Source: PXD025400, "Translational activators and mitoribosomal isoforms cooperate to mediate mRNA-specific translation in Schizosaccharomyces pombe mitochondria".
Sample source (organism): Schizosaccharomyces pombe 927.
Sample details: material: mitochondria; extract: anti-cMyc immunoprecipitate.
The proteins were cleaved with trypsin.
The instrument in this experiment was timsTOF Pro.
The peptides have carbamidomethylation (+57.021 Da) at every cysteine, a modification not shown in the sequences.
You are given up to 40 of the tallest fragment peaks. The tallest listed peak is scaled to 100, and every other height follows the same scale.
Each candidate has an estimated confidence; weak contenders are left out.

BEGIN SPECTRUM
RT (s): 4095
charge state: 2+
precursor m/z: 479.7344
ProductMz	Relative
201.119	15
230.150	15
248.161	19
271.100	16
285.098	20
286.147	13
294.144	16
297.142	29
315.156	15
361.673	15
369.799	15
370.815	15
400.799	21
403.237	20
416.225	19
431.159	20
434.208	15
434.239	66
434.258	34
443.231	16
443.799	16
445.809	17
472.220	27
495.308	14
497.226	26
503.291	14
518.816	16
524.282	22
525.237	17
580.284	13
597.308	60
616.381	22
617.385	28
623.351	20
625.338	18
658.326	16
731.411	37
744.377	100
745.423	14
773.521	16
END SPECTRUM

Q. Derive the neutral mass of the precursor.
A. The neutral mass is 957.454 Da, from (m/z − 1.00728) × 2.

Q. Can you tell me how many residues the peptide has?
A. 7 residues long.

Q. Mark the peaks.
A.
y_5	744.377
y_3	434.239
y_4	597.308
y_2	248.161
y_3-H2O	416.225
b_4	525.237
y_2-H2O	230.150
y_4-NH3	580.284

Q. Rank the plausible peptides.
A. DVFYWTK
ID confidence: very strong, 99%
Lower-ranked matches: none close

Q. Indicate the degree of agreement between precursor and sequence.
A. We calculate m/z 479.7371, so the error is -5.6 ppm.